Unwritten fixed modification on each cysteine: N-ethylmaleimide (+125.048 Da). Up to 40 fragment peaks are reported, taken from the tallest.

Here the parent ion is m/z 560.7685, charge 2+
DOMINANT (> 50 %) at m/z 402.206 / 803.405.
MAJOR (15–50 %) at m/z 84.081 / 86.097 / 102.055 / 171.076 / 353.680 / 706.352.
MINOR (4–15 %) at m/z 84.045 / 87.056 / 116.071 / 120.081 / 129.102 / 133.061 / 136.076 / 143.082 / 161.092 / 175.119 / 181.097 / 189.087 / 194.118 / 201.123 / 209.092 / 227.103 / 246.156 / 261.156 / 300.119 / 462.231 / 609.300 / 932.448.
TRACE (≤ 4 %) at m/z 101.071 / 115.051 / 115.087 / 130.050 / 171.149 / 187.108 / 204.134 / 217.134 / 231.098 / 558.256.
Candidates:
  STEPPFSEAR, confident, 99%
Theoretical neutral mass: 1119.5197 Da; Error: +2.5 ppm; From protein: Elongation factor 1-alpha (eef-1A.1, P53013); Organism: Caenorhabditis elegans; Neutral mass: 1119.522 Da; Order not fixed by the main ion series: S1-T2, S7-E8
Labelled peaks: 402.206 y7++, 803.405 y7, 706.352 y6, 171.076 b2-H2O, 353.680 y6++, 102.055 immonium E, 300.119 b3-H2O, 120.081 immonium F, 189.087 b2, 246.156 y2, 161.092 a2, 609.300 y5, 209.092 EP-H2O internal, 84.045 immonium E-H2O, 462.231 y4, 932.448 y8, 227.103 EP internal, 175.119 y1, 231.098 TE internal, 558.256 PPFSE internal

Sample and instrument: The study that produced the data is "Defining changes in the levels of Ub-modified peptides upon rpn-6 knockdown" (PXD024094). The sample was taken from Caenorhabditis elegans. Recorded for this sample: material: whole worms; genotype: wild type; time: day 5 of adulthood; extract: diGly (K-ε-GG) peptide enrichment; treatment: rpn-6 RNAi. Peptides were produced with trypsin as the protease. Acquisition: HCD on Q Exactive HF.